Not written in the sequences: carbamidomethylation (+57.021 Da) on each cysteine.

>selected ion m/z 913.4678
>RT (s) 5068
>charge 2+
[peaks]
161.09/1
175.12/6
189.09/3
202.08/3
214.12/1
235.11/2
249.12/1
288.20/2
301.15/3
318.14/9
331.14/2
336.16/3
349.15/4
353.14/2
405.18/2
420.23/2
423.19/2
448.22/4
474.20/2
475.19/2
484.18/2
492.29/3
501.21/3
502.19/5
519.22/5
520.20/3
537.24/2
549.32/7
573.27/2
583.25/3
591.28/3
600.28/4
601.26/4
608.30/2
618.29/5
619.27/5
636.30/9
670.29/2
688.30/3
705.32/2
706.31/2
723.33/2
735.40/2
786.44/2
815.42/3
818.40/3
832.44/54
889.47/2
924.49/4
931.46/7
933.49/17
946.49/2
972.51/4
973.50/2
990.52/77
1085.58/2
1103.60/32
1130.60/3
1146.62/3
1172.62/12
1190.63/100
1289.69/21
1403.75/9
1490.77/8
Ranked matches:
- STFSNVSLGTPWGGFLR (99%)
Modified residues: none | Molecular formula: C84H124N22O24 | Share of listed intensity explained: 88% | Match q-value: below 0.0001 | Protein: Alpha-galactosidase (SMACR_05810, A0A8S8ZLT1) | Precursor neutral mass: 1824.921 Da
Assigned peaks:
161.09  a(2)
175.12  y(1)
189.09  b(2)
202.08  int SN
214.12  int NV
235.11  int FS
249.12  int TF
288.20  y(2)
301.15  int SNV
318.14  b(3)-H2O
331.14  int FSN-H2O
336.16  b(3)
349.15  int FSN
405.18  b(4)-H2O
423.19  b(4)
448.22  int FSNV
492.29  y(4)
519.22  b(5)-H2O
520.20  b(5)-NH3
537.24  b(5)
549.32  y(5)
608.30  a(6)
618.29  b(6)-H2O
619.27  b(6)-NH3
636.30  b(6)
705.32  b(7)-H2O
706.31  b(7)-NH3
723.33  b(7)
735.40  y(6)
815.42  y(7)-NH3
818.40  b(8)-H2O
832.44  y(7)
933.49  y(8)
972.51  y(9)-H2O
973.50  y(9)-NH3
990.52  y(9)
1085.58  y(10)-H2O
1103.60  y(10)
1172.62  y(11)-H2O
1190.63  y(11)
1289.69  y(12)
1403.75  y(13)
1490.77  y(14)

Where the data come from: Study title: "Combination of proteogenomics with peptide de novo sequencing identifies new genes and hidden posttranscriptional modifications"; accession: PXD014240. Source organism: Sordaria macrospora. Experimental condition: strain: R19027 (wild type); genotype: wild type; genome: PRJNA391581; material: mycelium; time: 7 days; medium: BMM liquid medium; method: trypsin digestion, pH 8. Peptides were produced with trypsin as the protease.